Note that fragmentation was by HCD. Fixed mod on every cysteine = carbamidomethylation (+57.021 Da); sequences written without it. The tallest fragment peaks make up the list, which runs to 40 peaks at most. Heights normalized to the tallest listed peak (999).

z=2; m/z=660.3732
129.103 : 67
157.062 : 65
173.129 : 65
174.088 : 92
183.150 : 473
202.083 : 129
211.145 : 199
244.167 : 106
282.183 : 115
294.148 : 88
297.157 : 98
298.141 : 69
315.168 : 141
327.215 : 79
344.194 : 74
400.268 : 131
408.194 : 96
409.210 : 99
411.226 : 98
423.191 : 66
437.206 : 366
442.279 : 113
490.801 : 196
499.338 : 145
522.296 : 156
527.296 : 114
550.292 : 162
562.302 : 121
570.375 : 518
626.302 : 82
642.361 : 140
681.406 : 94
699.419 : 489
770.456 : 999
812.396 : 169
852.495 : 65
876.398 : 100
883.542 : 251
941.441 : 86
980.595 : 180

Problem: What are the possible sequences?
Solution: [-17.0265]-QDLPLAEAVRPK
Assignment confidence: 99%

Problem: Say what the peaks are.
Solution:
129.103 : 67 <y1-H2O>
157.062 : 65 <?>
173.129 : 65 <?>
174.088 : 92 <?>
183.150 : 473 <internal LP-CO>
202.083 : 129 <?>
211.145 : 199 <internal LP>
244.167 : 106 <y2>
282.183 : 115 <internal PLA>
294.148 : 88 <?>
297.157 : 98 <?>
298.141 : 69 <?>
315.168 : 141 <?>
327.215 : 79 <internal AVR>
344.194 : 74 <?>
400.268 : 131 <y3>
408.194 : 96 <?>
409.210 : 99 <a4>
411.226 : 98 <internal PLAE>
423.191 : 66 <?>
437.206 : 366 <b4>
442.279 : 113 <y8++>
490.801 : 196 <y9++>
499.338 : 145 <y4>
522.296 : 156 <a5>
527.296 : 114 <?>
550.292 : 162 <b5>
562.302 : 121 <?>
570.375 : 518 <y5>
626.302 : 82 <?>
642.361 : 140 <?>
681.406 : 94 <y6-H2O>
699.419 : 489 <y6>
770.456 : 999 <y7>
812.396 : 169 <?>
852.495 : 65 <?>
876.398 : 100 <?>
883.542 : 251 <y8>
941.441 : 86 <?>
980.595 : 180 <y9>